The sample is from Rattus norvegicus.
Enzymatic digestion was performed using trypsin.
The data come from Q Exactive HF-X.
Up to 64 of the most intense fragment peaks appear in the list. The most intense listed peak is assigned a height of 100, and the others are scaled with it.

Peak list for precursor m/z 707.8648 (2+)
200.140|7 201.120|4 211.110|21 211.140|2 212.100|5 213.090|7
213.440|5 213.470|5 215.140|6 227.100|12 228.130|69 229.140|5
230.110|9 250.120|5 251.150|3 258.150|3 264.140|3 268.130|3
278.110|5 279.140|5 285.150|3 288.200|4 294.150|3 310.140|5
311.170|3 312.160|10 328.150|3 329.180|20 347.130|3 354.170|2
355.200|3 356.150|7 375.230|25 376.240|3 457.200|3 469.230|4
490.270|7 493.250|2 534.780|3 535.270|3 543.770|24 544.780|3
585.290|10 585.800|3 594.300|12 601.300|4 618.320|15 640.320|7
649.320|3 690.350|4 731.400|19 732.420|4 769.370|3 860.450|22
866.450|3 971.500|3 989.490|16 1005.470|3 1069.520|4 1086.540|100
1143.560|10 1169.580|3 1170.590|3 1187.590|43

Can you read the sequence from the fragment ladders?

The neutral mass calculated from the precursor m/z 707.8648 and charge 2+ is 1413.715 Da.

y series | from C-terminus | start H2O + H+ (19.018):
y2 288.200: +269.182 = a gap, perhaps L/I + R
y3 375.230: +87.030 = S
y4 490.270: +115.040 = D
y5 618.320: +128.050 = Q
y6 731.400: +113.080 = L/I
y7 860.450: +129.050 = E
y8 989.490: +129.040 = E
y9 1086.540: +97.050 = P
y10 1187.590: +101.050 = T
What remains between the final y ion and the whole peptide (MH+)? 227.13 = a gap, perhaps A + R, or L/I + N, or Q + V

b series | from N-terminus | start H+ (1.007):
b2 228.130: +227.123 = a gap, perhaps A + R, or L/I + N, or Q + V
b3 329.180: +101.050 = T

Reading, N- to C-terminus: (227.123 Da)TPEELQDS(269.182 Da) (unresolved stretches are given as masses). Any L could be I.

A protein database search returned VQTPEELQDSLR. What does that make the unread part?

VQ weighs 227.127, for the gap of 227.123.
LR weighs 269.185, for the gap of 269.182.
Peptide mass: 1413.710 Da (calculated).

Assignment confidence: near certain, 99%
Ion assignments: 288.20 = y2 +LR, 375.23 = y3 +S, 490.27 = y4 +D, 618.32 = y5 +Q, 731.40 = y6 +L, 860.45 = y7 +E, 989.49 = y8 +E, 1086.54 = y9 +P, 543.77 = y9++, 1187.59 = y10 +T, 594.30 = y10++, 228.13 = b2 +VQ, 329.18 = b3 +T, 601.30 = y5-NH3, 1069.52 = y9-NH3, 534.78 = y9-H2O++, 535.27 = y9-NH3++, 1169.58 = y10-H2O, 585.29 = y10-H2O++, 649.32 = y11-H2O++, 211.11 = b2-NH3, 311.17 = b3-H2O, 312.16 = b3-NH3, 200.14 = a2, 227.10 = int PE, 310.14 = int TPE-H2O, 328.15 = int TPE, 469.23 = int PEEL, 1170.59 = y10-H2O M+1